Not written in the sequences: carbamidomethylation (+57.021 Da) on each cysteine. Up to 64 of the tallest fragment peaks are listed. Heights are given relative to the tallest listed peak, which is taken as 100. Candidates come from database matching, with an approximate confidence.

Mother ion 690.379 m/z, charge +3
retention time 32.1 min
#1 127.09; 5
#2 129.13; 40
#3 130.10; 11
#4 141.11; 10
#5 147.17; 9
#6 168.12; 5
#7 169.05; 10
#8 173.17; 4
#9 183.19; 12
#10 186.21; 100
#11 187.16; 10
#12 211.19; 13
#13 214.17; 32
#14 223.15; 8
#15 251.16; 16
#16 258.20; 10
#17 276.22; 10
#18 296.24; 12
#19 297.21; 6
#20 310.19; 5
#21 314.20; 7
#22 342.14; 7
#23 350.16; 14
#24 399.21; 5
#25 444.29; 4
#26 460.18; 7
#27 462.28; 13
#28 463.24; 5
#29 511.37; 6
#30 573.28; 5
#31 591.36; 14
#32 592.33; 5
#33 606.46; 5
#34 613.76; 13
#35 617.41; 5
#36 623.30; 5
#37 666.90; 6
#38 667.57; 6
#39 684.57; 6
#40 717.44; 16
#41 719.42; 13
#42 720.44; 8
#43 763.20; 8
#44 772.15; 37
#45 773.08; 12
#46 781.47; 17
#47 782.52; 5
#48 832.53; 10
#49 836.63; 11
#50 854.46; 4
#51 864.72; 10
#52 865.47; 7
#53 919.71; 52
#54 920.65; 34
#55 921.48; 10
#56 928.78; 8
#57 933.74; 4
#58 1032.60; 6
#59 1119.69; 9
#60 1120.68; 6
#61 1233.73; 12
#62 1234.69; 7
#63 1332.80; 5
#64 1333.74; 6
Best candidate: NVQGKPIVNSISLKEGEEK
Confidence in the match: 99%
Matched intensity: 61%
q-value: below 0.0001
Interpreted peaks:
  147.17 y1
  276.22 y2
  462.28 y4
  591.36 y5
  296.24 y5 2+
  719.42 y6
  832.53 y7
  1032.60 y9
  1119.69 y10
  1233.73 y11
  617.41 y11 2+
  1332.80 y12
  772.15 y14 2+
  864.72 y16 2+
  928.78 y17 2+
  214.17 b2
  342.14 b3
  399.21 b4
  129.13 y1-H2O
  258.20 y2-H2O
  444.29 y4-H2O
  573.28 y5-H2O
  763.20 y14-H2O 2+
  606.46 b6-H2O
  186.21 a2
  314.20 a3
  919.71 y8 or y17-H2O 2+
  684.57 p-H2O 3+
  463.24 y4 isotope
  592.33 y5 isotope
  1120.68 y10 isotope
  1234.69 y11 isotope

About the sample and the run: The sample was sourced from Mycolicibacterium smegmatis. Sample details: material: whole cells; medium: Middlebrook 7H9; time: mid-exponential phase (OD600 0.8); genotype: wild type. The protease used was trypsin. Acquisition instrument: Orbitrap Fusion. MS2 resolution: low (0.5 m/z tolerance).